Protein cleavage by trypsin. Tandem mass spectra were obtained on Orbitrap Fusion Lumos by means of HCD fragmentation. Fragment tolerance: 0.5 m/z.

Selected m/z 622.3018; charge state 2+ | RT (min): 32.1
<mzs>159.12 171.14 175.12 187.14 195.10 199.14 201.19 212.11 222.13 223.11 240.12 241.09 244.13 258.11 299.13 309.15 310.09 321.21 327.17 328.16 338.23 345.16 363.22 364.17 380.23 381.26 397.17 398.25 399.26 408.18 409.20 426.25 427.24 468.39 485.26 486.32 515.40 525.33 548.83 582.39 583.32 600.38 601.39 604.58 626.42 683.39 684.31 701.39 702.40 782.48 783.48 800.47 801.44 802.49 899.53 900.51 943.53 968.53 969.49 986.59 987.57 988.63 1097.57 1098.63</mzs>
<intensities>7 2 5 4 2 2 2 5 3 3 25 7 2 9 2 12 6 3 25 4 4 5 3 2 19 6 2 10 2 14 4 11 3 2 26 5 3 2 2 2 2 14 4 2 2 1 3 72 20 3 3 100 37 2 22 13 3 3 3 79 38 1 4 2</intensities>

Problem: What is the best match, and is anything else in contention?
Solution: EQSVVTDFYR - 99%

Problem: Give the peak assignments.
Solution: y1 at 175.12, b2-H2O at 240.12, b2 at 258.11, y2-NH3 at 321.21, b3-H2O at 327.17, y2 at 338.23, b3 at 345.16, b4-H2O at 426.25, y3 at 485.26, y3 M+1 at 486.32, a5 at 515.40, b5-H2O at 525.33, y4 at 600.38, y4 M+1 at 601.39, b6-H2O at 626.42, y5-H2O at 683.39, y5-NH3 at 684.31, y5 at 701.39, y5 M+1 at 702.40, y6-H2O at 782.48, y6-NH3 at 783.48, y6 at 800.47, y6 M+1 at 801.44, y7 at 899.53, y7 M+1 at 900.51, y8-H2O at 968.53, y8 at 986.59, y8 M+1 at 987.57, y9-NH3 at 1097.57, y9-NH3 M+1 at 1098.63